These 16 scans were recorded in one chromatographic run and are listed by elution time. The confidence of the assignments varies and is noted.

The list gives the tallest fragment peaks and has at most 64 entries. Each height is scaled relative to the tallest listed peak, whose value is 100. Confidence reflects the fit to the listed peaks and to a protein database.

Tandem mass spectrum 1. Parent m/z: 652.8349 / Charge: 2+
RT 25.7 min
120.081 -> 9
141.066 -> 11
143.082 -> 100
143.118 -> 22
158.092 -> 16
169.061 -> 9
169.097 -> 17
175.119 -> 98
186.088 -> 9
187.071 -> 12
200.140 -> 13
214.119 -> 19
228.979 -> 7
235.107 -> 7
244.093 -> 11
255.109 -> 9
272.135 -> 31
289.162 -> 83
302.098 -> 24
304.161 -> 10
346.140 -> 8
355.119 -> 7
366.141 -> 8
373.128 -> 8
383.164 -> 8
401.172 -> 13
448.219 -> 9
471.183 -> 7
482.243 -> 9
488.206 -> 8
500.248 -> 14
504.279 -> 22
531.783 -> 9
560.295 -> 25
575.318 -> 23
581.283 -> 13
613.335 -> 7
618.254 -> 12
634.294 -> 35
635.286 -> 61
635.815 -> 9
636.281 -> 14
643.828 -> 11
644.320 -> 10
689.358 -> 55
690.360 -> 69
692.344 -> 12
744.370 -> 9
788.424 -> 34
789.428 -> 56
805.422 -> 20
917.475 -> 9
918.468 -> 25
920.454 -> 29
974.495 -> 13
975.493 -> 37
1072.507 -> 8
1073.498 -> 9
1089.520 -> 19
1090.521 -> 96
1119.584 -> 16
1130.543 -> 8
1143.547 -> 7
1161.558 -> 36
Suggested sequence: AAAN(+0.98)GEVNASIER as its M+2 isotope [tentative]; AAANGEVNASIER as its M+3 isotope [doubtful]
The 1 Da shift has two readings: isotope or deamidation.
Assigned peaks, assuming the first:
- b2, 143.082
- y1-17, 158.092
- y1, 175.119
- b3, 214.119
- AN(+0.98)G internal, 244.093
- N(+0.98)GE internal, 302.098
- y2, 304.161
- y4, 504.279
- y5, 575.318
- y6, 689.358
- y6 13C, 690.360
- y7, 788.424
- y7 13C, 789.428
- y8, 917.475
- y9, 974.495
- y9 13C, 975.493
- y10, 1089.520
- y10 13C, 1090.521

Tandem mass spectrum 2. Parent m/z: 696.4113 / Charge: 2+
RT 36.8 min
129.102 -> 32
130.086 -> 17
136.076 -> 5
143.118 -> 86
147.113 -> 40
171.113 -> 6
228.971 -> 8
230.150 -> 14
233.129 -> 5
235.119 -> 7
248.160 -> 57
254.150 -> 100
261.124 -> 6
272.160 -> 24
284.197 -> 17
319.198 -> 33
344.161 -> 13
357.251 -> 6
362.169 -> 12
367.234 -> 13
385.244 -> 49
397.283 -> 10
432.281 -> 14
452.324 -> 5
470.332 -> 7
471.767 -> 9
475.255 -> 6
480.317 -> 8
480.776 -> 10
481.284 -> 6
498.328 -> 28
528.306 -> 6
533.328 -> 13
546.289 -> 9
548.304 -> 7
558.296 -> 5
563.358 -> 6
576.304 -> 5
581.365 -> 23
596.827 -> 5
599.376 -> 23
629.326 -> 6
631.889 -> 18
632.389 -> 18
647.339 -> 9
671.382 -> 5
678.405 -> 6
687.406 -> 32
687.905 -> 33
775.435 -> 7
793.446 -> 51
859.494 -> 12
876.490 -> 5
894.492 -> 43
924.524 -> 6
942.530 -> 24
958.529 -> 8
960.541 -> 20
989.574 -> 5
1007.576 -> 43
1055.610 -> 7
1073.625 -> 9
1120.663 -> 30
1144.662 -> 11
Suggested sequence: EK(+14.02)IITPYTLATK [fairly confident]
Modified residues: methylation on K2 | Chemical formula: C65H110N14O19 | Error: +0.6 ppm | Share of listed intensity explained: 83%
Assigned peaks:
- y1-18, 129.102
- y1-17, 130.086
- immonium Y, 136.076
- y1, 147.113
- y2-18, 230.150
- PY-28 internal, 233.129
- y2, 248.160
- b2-18, 254.150
- PY internal, 261.124
- b2, 272.160
- y3, 319.198
- TPY-18 internal, 344.161
- a3, 357.251
- TPY internal, 362.169
- b3-18, 367.234
- b3, 385.244
- y4, 432.281
- a4, 470.332
- b8-18^2+, 471.767
- ITPY internal, 475.255
- b4-18, 480.317
- b8^2+, 480.776
- b4, 498.328
- b9-18^2+, 528.306
- y5, 533.328
- PYTLA internal, 546.289
- b5-18, 581.365
- b5, 599.376
- y11^2+, 631.889
- y11^2+ 13C, 632.389
- PYTLAT internal, 647.339
- prec-18^2+, 687.406
- prec-18^2+ 13C, 687.905
- y7-18, 775.435
- y7, 793.446
- b7, 859.494
- y8-18, 876.490
- y8, 894.492
- b8-18, 942.530
- b8, 960.541
- y9-18, 989.574
- y9, 1007.576
- b9-18, 1055.610
- b9, 1073.625
- y10, 1120.663
- b10, 1144.662

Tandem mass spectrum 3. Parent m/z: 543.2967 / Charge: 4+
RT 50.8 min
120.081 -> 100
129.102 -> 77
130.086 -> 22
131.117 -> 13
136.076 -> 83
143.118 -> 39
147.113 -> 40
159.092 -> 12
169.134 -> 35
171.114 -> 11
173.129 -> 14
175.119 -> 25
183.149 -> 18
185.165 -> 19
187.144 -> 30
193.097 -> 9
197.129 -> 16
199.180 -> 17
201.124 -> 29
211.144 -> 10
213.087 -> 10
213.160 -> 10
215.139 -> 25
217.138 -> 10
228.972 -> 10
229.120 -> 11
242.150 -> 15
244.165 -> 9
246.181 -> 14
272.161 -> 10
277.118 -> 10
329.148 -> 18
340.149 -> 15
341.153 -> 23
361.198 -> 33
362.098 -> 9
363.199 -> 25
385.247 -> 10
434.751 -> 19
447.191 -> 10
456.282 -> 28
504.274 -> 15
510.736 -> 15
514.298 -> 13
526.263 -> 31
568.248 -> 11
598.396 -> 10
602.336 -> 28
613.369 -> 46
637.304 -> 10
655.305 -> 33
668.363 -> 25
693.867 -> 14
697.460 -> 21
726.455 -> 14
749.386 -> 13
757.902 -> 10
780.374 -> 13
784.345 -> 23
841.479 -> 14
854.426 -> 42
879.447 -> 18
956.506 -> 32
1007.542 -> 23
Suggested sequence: K(+14.02)EIAPDADIPVKVEEFEVK [fairly confident]
Modified residues: methylation on K1 | Chemical formula: C99H160N22O32 | Error: +0.4 ppm | Share of listed intensity explained: 36%
Assigned peaks:
- immonium F, 120.081
- y1-18, 129.102
- y1-17, 130.086
- y1, 147.113
- a2, 244.165
- y2, 246.181
- b2, 272.161
- b7-18^2+, 361.198
- b3, 385.247
- b4, 456.282
- y8^2+, 504.274
- y10^2+, 602.336
- b6, 668.363
- y6, 780.374
- b8, 854.426
- y7, 879.447
- y8, 1007.542

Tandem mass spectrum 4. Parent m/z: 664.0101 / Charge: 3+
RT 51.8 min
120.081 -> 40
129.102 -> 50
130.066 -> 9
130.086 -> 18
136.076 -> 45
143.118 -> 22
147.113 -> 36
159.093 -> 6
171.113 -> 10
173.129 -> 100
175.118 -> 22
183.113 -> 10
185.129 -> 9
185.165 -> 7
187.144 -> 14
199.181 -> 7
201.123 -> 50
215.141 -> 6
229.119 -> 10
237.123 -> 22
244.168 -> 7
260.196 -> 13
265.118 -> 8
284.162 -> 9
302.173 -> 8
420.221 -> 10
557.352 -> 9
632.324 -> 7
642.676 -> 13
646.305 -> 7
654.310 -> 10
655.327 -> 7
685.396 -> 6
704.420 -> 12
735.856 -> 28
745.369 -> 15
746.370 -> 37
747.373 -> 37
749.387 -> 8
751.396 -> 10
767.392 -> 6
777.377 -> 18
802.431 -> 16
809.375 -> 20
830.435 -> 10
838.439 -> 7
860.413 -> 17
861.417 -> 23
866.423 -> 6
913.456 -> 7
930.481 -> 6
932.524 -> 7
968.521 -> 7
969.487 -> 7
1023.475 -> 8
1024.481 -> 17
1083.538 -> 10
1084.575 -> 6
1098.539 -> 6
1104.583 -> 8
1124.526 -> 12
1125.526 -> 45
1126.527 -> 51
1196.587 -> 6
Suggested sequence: K(+14.02)MVIAFLDGDHGGDM(+15.99)ILK [fairly confident]
Modified residues: methylation on K1 and oxidation on M15 | Chemical formula: C88H144N22O26S2 | Error: +1.1 ppm | Share of listed intensity explained: 26%
Assigned peaks:
- immonium F, 120.081
- y1-18, 129.102
- y1-17, 130.086
- y1, 147.113
- y3^2+, 187.144
- y2, 260.196
- b5, 557.352
- prec-64^3+, 642.676
- b6, 704.420
- b14^2+, 735.856
- y7, 749.387
- b15^2+, 809.375
- b17-18^2+, 913.456
- b8, 932.524
- b10, 1104.583

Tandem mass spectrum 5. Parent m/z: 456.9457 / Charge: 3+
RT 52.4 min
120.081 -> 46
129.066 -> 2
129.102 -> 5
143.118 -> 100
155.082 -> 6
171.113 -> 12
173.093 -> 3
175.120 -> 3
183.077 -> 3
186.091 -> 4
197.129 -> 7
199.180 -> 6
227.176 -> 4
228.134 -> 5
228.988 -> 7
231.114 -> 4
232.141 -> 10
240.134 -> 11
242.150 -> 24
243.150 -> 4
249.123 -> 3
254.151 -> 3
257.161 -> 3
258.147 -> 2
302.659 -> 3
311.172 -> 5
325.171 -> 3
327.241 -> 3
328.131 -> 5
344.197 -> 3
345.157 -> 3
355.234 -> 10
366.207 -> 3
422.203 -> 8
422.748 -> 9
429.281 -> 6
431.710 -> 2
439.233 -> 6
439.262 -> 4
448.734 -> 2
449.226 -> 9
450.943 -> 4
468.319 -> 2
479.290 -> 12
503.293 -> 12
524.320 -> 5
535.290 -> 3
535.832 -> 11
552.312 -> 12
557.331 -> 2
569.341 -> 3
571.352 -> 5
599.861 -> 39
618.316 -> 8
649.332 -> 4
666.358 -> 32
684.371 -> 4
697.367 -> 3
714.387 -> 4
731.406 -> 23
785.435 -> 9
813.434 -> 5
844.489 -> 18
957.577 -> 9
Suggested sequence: no reliable match

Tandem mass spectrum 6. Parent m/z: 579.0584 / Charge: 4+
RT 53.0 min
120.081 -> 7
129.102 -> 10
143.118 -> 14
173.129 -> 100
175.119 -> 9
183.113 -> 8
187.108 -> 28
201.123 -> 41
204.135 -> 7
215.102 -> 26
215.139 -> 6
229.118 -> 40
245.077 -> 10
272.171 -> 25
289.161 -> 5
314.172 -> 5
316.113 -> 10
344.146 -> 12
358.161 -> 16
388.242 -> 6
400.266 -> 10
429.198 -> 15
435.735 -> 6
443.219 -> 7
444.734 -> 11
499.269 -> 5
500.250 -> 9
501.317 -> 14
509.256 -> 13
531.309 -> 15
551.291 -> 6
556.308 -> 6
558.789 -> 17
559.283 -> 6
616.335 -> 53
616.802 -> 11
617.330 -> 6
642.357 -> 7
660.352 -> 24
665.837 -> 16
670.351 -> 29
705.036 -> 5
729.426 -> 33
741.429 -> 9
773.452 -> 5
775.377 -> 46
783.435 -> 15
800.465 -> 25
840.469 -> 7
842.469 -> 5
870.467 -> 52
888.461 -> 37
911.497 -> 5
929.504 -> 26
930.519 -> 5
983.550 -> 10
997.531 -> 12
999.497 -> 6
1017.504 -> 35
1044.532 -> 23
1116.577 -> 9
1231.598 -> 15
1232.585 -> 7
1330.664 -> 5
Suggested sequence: not identified

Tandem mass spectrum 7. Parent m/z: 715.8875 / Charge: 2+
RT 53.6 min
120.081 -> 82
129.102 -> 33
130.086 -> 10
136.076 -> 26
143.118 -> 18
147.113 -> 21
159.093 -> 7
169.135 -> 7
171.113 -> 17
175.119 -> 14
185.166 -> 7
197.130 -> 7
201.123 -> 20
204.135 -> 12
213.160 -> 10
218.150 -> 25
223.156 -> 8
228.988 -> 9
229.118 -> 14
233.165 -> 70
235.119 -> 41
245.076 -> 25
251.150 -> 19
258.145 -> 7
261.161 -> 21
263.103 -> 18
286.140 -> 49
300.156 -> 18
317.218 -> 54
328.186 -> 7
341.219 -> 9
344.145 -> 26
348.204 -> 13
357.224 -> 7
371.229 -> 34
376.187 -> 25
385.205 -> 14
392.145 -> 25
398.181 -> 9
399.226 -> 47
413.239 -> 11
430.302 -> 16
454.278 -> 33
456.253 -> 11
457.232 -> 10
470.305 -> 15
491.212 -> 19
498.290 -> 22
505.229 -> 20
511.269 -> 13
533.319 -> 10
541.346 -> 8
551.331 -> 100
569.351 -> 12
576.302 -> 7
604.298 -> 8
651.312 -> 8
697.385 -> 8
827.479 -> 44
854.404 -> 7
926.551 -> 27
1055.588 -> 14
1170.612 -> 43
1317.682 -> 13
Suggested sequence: not identified

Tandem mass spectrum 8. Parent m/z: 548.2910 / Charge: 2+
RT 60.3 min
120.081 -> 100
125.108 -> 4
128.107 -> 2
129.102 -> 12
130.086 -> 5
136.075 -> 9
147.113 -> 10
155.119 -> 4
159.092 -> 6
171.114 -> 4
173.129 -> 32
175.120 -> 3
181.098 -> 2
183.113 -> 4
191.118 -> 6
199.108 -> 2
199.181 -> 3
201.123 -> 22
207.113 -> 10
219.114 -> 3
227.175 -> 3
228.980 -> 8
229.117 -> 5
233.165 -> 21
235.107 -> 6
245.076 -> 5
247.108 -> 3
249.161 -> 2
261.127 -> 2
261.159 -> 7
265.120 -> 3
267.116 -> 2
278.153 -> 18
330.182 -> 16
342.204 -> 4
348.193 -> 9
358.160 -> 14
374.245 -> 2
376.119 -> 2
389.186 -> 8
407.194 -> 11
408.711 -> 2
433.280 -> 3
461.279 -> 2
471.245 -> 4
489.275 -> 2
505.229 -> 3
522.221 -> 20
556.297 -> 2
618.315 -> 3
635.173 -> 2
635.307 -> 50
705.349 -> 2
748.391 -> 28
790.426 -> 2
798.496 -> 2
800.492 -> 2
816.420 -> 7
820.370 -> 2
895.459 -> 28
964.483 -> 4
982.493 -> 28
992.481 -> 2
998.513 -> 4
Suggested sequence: no reliable match

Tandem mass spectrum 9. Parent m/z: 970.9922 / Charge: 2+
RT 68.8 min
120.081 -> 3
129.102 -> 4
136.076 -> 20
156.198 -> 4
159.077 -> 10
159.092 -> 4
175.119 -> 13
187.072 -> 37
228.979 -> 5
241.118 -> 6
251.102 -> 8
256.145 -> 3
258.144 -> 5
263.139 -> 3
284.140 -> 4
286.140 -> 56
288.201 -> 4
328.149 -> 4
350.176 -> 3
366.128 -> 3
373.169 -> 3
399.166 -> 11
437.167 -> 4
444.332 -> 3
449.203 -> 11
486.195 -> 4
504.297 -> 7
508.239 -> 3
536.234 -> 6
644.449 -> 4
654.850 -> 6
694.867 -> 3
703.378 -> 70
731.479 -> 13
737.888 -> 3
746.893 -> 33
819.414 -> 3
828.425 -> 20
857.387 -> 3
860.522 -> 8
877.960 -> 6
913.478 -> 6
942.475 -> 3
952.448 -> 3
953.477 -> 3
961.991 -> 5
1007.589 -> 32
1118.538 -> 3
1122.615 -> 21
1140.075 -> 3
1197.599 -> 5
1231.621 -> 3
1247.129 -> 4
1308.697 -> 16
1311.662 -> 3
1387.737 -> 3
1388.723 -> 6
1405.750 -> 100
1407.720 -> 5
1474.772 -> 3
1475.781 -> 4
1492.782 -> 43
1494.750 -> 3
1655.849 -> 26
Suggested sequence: DAVYSPWEYESALK(+14.02)LR [tentative]; DAVYSPWE(+14.02)YESALKLR [doubtful]; DAVYSPWEYE(+14.02)SALKLR [doubtful]
Too few site-determining ions to place the modification firmly.
Assigned peaks, assuming the first:
- immonium Y, 136.076
- a2, 159.077
- immonium W, 159.092
- y1, 175.119
- b2, 187.072
- YS internal, 251.102
- PW-28 internal, 256.145
- a3, 258.144
- VY internal, 263.139
- PW internal, 284.140
- b3, 286.140
- y2, 288.201
- b4, 449.203
- a5, 508.239
- b5, 536.234
- y10^2+, 654.850
- y11-17^2+, 694.867
- y11^2+, 703.378
- y12-18^2+, 737.888
- y12^2+, 746.893
- y13-18^2+, 819.414
- y13^2+, 828.425
- y14^2+, 877.960
- y15^2+, 913.478
- prec-18^2+, 961.991
- y9, 1122.615
- y10, 1308.697
- y11-18, 1387.737
- y11-17, 1388.723
- y11, 1405.750
- y12-18, 1474.772
- y12-18 13C, 1475.781
- y12, 1492.782
- y13, 1655.849

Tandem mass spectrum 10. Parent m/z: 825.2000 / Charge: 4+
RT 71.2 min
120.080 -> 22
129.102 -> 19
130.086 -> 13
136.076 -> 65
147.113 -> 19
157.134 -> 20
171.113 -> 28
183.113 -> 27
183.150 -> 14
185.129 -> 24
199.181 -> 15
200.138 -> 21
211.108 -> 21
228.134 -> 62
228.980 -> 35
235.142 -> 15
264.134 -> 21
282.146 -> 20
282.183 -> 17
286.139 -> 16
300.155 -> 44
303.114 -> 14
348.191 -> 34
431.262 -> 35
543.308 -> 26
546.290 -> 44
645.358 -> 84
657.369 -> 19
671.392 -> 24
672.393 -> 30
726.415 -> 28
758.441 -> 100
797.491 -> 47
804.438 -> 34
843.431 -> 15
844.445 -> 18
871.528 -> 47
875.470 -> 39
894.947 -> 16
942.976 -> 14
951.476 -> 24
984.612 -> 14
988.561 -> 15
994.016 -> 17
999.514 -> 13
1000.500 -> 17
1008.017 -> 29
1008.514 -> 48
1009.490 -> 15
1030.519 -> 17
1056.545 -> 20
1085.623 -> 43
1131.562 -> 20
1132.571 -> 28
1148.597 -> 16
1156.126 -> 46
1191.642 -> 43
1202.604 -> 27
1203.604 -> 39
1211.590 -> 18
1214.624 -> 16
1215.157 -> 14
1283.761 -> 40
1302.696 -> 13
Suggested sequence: LNVDENPK(+14.02)TADKFGIMNIPTTLILVDGQVK [doubtful]; LNVDENPKTAD(+14.02)KFGIMNIPTTLILVDGQVK [doubtful]; LNVD(+14.02)ENPKTADKFGIMNIPTTLILVDGQVK [doubtful]
Too few site-determining ions to place the modification firmly.
Assigned peaks, assuming the first:
- immonium F, 120.080
- y1-18, 129.102
- y1-17, 130.086
- y1, 147.113
- a2, 200.138
- b2-17, 211.108
- b2, 228.134
- PTT-18 internal, 282.146
- PTT internal, 300.155
- y4, 431.262
- y5, 546.290
- y6, 645.358
- y7, 758.441
- y8, 871.528
- b17^2+, 951.476
- y9, 984.612
- b18-17^2+, 999.514
- b18^2+, 1008.017
- b18^2+ 13C, 1008.514
- b19^2+, 1056.545
- b21-18^2+, 1148.597
- b11, 1211.590
- y12, 1283.761

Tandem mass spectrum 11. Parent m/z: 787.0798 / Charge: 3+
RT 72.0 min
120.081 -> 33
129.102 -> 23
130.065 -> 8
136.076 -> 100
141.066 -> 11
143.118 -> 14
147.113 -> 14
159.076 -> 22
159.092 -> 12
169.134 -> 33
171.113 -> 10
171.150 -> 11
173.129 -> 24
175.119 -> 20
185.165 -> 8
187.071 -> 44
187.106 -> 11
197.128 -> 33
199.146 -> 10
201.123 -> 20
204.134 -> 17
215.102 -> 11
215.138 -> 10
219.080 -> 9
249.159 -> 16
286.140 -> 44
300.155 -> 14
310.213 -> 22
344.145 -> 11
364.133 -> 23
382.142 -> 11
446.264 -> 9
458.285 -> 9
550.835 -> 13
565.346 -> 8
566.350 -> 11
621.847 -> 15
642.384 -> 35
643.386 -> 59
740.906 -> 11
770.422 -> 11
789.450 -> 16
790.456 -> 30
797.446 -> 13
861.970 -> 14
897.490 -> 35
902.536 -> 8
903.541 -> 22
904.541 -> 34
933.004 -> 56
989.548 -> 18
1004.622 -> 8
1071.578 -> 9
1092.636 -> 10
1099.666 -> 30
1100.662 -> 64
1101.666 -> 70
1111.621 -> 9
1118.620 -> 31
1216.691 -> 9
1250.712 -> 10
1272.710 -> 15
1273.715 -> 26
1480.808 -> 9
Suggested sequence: MSYIAAELTESAYK(+14.02)GSIEILR [tentative]; MSYIAAELTESAYKGSIE(+14.02)ILR [doubtful]
Too few site-determining ions to place the modification firmly.
Assigned peaks, assuming the first:
- immonium Y, 136.076
- y1, 175.119
- b2, 219.080
- b3-18, 364.133
- b3, 382.142
- y13^2+, 740.906
- y14^2+, 797.446
- y15^2+, 861.970
- y16^2+, 897.490
- y17^2+, 933.004
- y18^2+, 989.548
- y9, 1092.636
- y11, 1250.712
- y13, 1480.808

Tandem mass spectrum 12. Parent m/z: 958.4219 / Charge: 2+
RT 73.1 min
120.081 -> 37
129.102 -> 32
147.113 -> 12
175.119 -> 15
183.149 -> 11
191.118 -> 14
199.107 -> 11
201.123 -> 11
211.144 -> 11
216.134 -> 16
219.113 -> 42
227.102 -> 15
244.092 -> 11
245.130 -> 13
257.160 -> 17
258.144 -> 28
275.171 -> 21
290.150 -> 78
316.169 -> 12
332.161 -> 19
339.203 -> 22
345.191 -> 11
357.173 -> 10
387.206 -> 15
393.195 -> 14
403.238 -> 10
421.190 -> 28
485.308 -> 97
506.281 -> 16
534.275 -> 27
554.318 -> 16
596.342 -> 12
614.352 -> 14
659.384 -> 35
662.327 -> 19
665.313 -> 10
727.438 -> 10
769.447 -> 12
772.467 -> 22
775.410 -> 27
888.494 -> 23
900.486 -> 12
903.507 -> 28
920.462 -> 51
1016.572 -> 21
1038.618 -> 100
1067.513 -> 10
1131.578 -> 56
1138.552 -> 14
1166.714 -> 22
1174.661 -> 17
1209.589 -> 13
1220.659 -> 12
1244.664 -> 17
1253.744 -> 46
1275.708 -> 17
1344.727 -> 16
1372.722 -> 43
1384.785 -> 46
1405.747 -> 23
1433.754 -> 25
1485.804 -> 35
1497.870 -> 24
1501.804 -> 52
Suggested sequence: EEGFDEAAEW(+15.99)FETLAR [doubtful]
Assigned peaks:
- immonium F, 120.081
- y1, 175.119
- y7-18, 920.462
- y8, 1067.513
- y9, 1138.552
- y10, 1209.589

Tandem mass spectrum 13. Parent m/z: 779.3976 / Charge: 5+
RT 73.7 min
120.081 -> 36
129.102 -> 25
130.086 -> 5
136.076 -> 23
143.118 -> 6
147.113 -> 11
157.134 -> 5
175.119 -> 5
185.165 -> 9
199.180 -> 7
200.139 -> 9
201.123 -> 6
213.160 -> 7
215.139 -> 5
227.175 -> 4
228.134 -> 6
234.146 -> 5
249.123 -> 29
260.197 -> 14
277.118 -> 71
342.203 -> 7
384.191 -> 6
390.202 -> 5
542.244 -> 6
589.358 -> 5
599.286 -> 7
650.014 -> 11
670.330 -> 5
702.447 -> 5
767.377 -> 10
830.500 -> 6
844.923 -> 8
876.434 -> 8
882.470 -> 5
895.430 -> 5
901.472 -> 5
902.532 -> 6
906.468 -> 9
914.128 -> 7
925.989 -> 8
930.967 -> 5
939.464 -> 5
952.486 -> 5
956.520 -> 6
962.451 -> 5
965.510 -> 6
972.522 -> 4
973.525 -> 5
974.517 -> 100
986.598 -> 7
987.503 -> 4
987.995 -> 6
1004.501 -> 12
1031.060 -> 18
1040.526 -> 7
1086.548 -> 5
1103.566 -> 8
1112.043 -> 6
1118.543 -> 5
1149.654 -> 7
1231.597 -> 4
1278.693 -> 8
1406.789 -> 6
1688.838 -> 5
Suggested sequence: not identified

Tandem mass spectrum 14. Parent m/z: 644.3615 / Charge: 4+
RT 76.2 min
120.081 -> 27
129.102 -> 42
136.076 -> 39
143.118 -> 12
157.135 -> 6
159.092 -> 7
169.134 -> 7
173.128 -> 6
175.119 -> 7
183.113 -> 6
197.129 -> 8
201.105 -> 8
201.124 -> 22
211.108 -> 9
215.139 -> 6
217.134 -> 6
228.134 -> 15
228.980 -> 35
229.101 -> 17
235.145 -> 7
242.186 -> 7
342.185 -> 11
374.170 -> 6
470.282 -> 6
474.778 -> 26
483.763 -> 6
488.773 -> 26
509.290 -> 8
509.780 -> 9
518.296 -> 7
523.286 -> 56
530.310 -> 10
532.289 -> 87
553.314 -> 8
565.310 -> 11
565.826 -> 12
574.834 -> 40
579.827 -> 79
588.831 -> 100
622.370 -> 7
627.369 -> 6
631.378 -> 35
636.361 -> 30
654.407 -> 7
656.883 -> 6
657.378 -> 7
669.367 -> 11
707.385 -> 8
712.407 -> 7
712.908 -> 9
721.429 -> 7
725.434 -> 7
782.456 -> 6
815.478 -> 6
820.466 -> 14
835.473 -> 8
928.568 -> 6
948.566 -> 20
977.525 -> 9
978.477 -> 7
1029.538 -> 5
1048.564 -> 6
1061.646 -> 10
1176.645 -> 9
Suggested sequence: VQIDINKEVEAQALQIIHE(+14.02)LTR [doubtful]
Assigned peaks:
- y1, 175.119
- b2-17, 211.108
- b2, 228.134
- y5, 669.367
- y6, 782.456

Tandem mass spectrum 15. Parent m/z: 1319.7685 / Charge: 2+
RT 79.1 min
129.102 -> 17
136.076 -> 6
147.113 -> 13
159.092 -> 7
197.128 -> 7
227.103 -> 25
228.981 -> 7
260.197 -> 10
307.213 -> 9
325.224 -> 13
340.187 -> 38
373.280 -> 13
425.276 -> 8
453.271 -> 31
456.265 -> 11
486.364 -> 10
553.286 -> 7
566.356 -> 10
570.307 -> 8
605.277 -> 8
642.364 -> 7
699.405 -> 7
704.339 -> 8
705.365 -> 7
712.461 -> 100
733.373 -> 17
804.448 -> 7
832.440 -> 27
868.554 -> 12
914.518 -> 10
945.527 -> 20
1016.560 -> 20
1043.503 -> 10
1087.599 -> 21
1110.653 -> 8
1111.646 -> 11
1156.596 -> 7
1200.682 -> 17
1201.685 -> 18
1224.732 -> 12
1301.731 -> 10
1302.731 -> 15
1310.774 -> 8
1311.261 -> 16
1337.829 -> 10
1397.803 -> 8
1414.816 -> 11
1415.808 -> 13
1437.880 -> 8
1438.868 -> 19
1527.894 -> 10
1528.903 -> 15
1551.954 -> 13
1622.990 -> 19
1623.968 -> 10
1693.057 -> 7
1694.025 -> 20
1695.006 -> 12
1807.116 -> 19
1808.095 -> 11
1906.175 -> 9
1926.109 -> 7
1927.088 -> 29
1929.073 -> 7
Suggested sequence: KPVMNYVLAALTLLNQ(+0.98)GVPEIIIK [leaning]; KPVMNYVLAALTLLN(+0.98)QGVPEIIIK [doubtful]
Too few site-determining ions to place the modification firmly.
Assigned peaks, assuming the first:
- y1-18, 129.102
- immonium Y, 136.076
- y1, 147.113
- PV internal, 197.128
- PE internal, 227.103
- y2, 260.197
- b3-18, 307.213
- b3, 325.224
- PEI internal, 340.187
- y3, 373.280
- PEII internal, 453.271
- b4, 456.265
- y4, 486.364
- b5-17, 553.286
- PEIII internal, 566.356
- b5, 570.307
- PVMNY internal, 605.277
- b12-18^2+, 642.364
- b13-17^2+, 699.405
- y6, 712.461
- b6, 733.373
- a7, 804.448
- b7, 832.440
- y8, 868.554
- b17^2+, 914.518
- b8, 945.527
- b9, 1016.560
- b10, 1087.599
- y10, 1111.646
- b11, 1200.682
- b11 13C, 1201.685
- y11, 1224.732
- b12, 1301.731
- b12 13C, 1302.731
- prec-18^2+, 1310.774
- prec-17^2+, 1311.261
- y12, 1337.829
- b13-17, 1397.803
- b13, 1414.816
- b13 13C, 1415.808
- y13, 1438.868
- b14, 1527.894
- b14 13C, 1528.903
- y14, 1551.954
- y15, 1622.990
- y16, 1694.025
- y17, 1807.116
- y18, 1906.175
- b18, 1927.088

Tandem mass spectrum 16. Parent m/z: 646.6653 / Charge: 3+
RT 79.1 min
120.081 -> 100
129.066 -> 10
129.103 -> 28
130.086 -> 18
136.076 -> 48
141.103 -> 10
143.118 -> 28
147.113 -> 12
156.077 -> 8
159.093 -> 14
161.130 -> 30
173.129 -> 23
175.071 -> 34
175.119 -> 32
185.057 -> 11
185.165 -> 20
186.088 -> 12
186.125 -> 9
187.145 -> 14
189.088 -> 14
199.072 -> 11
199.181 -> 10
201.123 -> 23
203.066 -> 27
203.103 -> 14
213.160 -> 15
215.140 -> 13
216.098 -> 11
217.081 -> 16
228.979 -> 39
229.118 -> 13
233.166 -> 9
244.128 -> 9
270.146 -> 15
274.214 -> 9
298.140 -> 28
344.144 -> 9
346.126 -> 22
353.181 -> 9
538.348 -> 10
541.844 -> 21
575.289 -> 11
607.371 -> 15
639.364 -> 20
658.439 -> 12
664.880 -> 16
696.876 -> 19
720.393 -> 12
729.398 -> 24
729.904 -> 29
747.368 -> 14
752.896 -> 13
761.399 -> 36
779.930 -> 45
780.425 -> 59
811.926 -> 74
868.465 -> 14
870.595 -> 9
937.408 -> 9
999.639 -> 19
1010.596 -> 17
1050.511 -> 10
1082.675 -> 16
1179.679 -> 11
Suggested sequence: DSITEDMM(+15.99)EVIK(+14.02)E(+14.02)LIK [doubtful]; DSITEDM(+15.99)MEVIK(+14.02)E(+14.02)LIK [doubtful]; DSITEDM(+15.99)MEVIK(+14.02)ELIK(+14.02) [doubtful]
Too few site-determining ions to place the modification firmly.
Assigned peaks, assuming the first:
- y1-18, 129.103
- y1-17, 130.086
- y1, 147.113
- a2, 175.071
- b2-18, 185.057
- y3^2+, 187.145
- b2, 203.066
- b3-18, 298.140
- TED internal, 346.126
- y10^2+, 639.364
- y5, 658.439
- y11-64^2+, 664.880
- y11^2+, 696.876
- y12-64^2+, 729.398
- y12-64^2+ 13C, 729.904
- y12-17^2+, 752.896
- y12^2+, 761.399
- y13^2+, 811.926
- y14^2+, 868.465
- y7, 870.595
- y8, 999.639
- y9-64, 1082.675

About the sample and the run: Recorded for this sample: organism: Metallosphaera javensis; material: whole cells; treatment: none (host monoculture). The digest was prepared with trypsin. Which instrument and fragmentation? Orbitrap Exploris 480 and HCD.